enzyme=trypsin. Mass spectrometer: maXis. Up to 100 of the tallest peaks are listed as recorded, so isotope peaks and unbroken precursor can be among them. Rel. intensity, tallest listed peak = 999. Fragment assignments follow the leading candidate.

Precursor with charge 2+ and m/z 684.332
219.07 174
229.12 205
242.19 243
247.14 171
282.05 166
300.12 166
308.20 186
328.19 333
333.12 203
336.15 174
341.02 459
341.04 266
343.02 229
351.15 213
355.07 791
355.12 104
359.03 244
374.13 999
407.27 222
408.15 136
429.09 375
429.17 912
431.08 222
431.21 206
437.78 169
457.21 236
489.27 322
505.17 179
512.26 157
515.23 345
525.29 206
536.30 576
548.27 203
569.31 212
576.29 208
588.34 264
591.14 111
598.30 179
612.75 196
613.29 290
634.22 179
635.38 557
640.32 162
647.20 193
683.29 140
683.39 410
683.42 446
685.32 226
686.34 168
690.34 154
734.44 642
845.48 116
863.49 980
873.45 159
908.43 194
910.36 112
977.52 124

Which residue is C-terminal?
Lysine, i.e. K.

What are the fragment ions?
| m/z | ion |
|---|---|
| 407.27 | y3 +FLK |
| 536.30 | y4 +E |
| 635.38 | y5 +V |
| 734.44 | y6 +V |
| 863.49 | y7 +E |
| 374.13 | b3 +[Gln->pyro-Glu]-QDF |
| 505.17 | b4 +M |
| 634.22 | b5 +E |
| 845.48 | y7-H2O |
| 328.19 | internal EVV |
| 489.27 | internal VEFL |

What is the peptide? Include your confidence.
[Gln->pyro-Glu]-QDFMEVVEFLK
Confidence: 0.99

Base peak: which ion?
The peak at m/z 374.13 comes from b3, that is, the first 3 residues (QDF), charge 1+.

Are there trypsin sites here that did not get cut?
Missed sites: 0.

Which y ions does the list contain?
y3, y4, y5, y6 and y7.